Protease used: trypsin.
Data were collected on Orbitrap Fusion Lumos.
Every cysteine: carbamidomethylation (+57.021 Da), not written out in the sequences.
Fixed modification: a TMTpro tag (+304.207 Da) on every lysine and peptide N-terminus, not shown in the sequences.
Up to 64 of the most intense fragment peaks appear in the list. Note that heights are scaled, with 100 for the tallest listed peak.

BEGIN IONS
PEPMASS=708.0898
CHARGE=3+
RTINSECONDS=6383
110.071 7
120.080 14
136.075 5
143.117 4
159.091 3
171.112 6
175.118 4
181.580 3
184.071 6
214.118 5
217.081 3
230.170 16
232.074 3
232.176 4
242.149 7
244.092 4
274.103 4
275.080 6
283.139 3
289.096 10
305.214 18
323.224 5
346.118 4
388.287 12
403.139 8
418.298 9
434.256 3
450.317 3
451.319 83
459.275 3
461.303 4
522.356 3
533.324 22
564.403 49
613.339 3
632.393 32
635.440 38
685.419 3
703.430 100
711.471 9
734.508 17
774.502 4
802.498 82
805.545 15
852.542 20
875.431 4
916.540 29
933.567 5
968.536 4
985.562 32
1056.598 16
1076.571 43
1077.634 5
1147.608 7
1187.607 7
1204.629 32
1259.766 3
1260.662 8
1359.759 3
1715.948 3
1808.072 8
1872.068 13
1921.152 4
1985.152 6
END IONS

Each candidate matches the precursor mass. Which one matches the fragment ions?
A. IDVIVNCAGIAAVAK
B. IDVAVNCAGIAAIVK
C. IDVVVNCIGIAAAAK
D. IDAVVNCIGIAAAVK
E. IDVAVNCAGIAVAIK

Option E. Counting the matched b and y ions gives 6 for A, 12 for B, 5 for C, 8 for D and 14 for E.

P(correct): 0.99
Matched peaks: 143.117: VA-CO internal, 171.112: VA internal, 214.118: VN internal, 232.074: CA internal, 242.149: AGI internal, 275.080: NC internal, 289.096: CAG internal, 305.214: whole tag, 346.118: NCA internal, 403.139: NCAG internal, 418.298: b1, 451.319: y1, 533.324: b2, 564.403: y2, 632.393: b3, 635.440: y3, 685.419: b4-H2O, 703.430: b4, 734.508: y4, 774.502: a5, 802.498: b5, 805.545: y5, 916.540: b6, 1076.571: b7, 1147.608: b8, 1187.607: b9-NH3, 1204.629: b9